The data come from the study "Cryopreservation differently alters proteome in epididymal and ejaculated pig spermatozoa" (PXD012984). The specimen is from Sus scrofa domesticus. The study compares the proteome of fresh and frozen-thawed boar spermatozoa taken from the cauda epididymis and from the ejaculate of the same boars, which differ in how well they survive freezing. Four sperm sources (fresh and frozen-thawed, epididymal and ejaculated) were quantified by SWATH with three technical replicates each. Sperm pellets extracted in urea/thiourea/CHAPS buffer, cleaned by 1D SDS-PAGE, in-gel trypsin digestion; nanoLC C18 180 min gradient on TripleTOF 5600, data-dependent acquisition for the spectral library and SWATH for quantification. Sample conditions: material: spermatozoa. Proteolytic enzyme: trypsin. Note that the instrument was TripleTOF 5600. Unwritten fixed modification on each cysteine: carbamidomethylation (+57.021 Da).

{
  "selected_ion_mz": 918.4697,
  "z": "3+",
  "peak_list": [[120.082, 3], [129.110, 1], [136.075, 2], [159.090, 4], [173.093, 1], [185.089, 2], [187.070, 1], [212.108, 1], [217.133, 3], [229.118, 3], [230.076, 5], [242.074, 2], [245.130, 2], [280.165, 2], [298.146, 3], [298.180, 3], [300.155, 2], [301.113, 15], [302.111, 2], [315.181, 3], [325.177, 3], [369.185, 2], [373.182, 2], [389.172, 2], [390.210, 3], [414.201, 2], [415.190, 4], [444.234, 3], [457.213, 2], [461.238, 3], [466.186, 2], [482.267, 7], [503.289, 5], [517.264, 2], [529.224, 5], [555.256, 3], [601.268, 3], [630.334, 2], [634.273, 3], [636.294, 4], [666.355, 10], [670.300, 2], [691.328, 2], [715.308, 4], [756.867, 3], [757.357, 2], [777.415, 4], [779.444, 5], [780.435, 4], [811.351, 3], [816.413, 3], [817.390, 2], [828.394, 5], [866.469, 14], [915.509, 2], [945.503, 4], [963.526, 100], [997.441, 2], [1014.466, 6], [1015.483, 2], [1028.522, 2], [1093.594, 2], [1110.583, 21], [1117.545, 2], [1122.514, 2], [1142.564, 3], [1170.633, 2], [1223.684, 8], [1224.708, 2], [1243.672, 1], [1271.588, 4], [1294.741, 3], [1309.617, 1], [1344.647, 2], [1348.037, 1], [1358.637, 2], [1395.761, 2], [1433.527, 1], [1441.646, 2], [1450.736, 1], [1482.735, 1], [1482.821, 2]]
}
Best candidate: NDALDWLWKESTALFPSIYLNTR
Confidence: confident, 99%
Alternatives: n/a
Formula: C128H189N31O37; Monoisotopic mass: 2752.3861 Da; Share of listed intensity explained: 76%; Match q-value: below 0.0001; From protein: Hyaluronidase (SPAM1, A0A8D0XRK2); Position in protein: 246-268; Measured neutral mass: 2752.387 Da; Order taken from the database: N1-D2, T12-A13, N21-R23
Ions assigned: 390.21 y3+, 503.29 y4+, 666.36 y5+, 779.44 y6+, 866.47 y7+, 963.53 y8+, 482.27 y8++, 1110.58 y9+, 1223.68 y10+, 1395.76 y12+, 230.08 b2+, 301.11 b3+, 414.20 b4+, 529.22 b5+, 715.31 b6+, 828.39 b7+, 1014.47 b8+, 1142.56 b9+, 1271.59 b10+, 636.29 b10++, 1358.64 b11+, 373.18 y3-NH3+, 945.50 y8-H2O+, 811.35 b7-NH3+, 997.44 b8-NH3+, 756.87 b13-H2O++, 757.36 b13-NH3++, 1117.55 b19-NH3++, 173.09 internal TA, 187.07 internal DA, 217.13 internal FP-CO, 229.12 internal LD, 245.13 internal FP, 300.16 internal DAL, 302.11 internal DW, 315.18 internal WK, 461.24 internal PSIY, 120.08 Imm-F, 136.08 Imm-Y, 159.09 Imm-W